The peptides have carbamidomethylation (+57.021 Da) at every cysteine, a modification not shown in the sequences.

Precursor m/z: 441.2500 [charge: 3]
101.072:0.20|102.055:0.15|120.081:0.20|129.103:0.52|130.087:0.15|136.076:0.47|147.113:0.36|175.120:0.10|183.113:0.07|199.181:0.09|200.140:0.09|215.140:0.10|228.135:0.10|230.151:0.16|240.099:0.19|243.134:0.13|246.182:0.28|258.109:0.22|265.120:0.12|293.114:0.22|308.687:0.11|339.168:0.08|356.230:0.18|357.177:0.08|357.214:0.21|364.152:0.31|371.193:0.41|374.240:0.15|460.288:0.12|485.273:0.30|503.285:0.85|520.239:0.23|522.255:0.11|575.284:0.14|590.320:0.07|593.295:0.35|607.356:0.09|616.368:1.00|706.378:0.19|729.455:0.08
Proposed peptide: TKYEALLEQVK
Match probability: 99%
Precursor mass error: -0.6 ppm
Intensity explained: 89%
Backbone bonds with an ion: 8 of 10
Protein match: CRAL-TRIO domain-containing protein (FUG_LOCUS18532, A0A2H3GPC8)
Position in protein: 37-47
Taxon: Gibberella zeae
Precursor neutral mass: 1320.728 Da
Order not shown by the fragments: T1-K2, Y3-E4
Peak assignments: 147.113 is y(1), 246.182 is y(2), 374.240 is y(3), 503.285 is y(4), 616.368 is y(5), 308.687 is y(5)^2+, 729.455 is y(6), 230.151 is b(2), 522.255 is b(4), 593.295 is b(5), 706.378 is b(6), 129.103 is y(1)-18, 130.087 is y(1)-17, 356.230 is y(3)-18, 357.214 is y(3)-17, 485.273 is y(4)-18, 575.284 is b(5)-18, 200.140 is int QV-28, 215.140 is int LE-28, 228.135 is int QV, 240.099 is int EQ-18, 243.134 is int LE, 258.109 is int EQ, 265.120 is int YE-28, 293.114 is int YE, 339.168 is int EQV-18, 357.177 is int EQV, 364.152 is int YEA, 371.193 is int LEQ, 101.072 is Q immonium, 102.055 is E immonium, 136.076 is Y immonium

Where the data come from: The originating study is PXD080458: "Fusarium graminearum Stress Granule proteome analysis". Sample source (organism): Fusarium graminearum. Sample details: extract: stress granule-enriched fraction. Protease for the digest: trypsin. Spectrometer: Q Exactive.